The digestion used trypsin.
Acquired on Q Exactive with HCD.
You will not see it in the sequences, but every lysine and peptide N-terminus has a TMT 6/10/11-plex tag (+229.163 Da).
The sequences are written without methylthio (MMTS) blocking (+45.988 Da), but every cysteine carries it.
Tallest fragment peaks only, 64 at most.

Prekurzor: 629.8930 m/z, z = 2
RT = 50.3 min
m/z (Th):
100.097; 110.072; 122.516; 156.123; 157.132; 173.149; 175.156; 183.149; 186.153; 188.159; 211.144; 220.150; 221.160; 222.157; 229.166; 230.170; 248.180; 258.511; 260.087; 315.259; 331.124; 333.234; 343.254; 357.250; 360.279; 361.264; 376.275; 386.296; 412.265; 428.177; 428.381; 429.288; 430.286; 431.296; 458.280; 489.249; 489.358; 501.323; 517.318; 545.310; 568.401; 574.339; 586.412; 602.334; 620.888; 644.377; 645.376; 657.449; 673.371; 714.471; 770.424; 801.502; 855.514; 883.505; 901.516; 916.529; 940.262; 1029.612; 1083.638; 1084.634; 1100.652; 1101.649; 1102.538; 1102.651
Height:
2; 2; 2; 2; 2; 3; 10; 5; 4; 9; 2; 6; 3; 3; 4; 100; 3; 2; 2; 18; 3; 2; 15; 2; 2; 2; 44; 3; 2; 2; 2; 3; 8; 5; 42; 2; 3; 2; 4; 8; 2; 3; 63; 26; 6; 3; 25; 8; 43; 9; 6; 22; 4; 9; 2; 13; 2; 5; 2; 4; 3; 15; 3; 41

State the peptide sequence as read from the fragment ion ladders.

Given a precursor m/z of 629.8930 and a charge of 2+, the neutral mass equals 1257.771 Da.

y ladder (C-terminus first), start = water + proton (19.018):
y1 376.275: +357.257 = K(+229.16)
y2 489.358: +113.083 = L/I
y3 586.412: +97.054 = P
y4 657.449: +71.037 = A
y5 714.471: +57.022 = G
y6 801.502: +87.031 = S
y7 916.529: +115.027 = D
What remains between the final y ion and the whole peptide (MH+)? 342.25 = L/I with the terminal +229.16

In the b series, reading runs from the N-terminus and begins at a proton (1.007):
b1 343.254: +342.247 = L/I with the terminal +229.16
b2 458.280: +115.026 = D
b3 545.310: +87.030 = S
b4 602.334: +57.024 = G
b5 673.371: +71.037 = A
b6 770.424: +97.053 = P
b7 883.505: +113.081 = L/I
Step from the final b ion to the whole peptide (MH+ - H2O): 357.26 = K(+229.16)

The sequence assigned to this spectrum is LDSGAPIK, and its computed mass is 1257.770 Da. The ladders do not distinguish L from I.

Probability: 0.99
Peaks accounted for: 376.275 y1 +K | 489.358 y2 +I | 586.412 y3 +P | 657.449 y4 +A | 714.471 y5 +G | 801.502 y6 +S | 916.529 y7 +D | 343.254 b1 +L | 458.280 b2 +D | 545.310 b3 +S | 602.334 b4 +G | 673.371 b5 +A | 770.424 b6 +P | 883.505 b7 +I | 568.401 y3-18 | 315.259 a1 | 430.286 a2 | 517.318 a3 | 574.339 a4 | 645.376 a5 | 855.514 a7 | 620.888 prec-18^2+ | 183.149 internal PI-28 | 211.144 internal PI | 260.087 internal DSG | 331.124 internal DSGA | 230.170 tag ion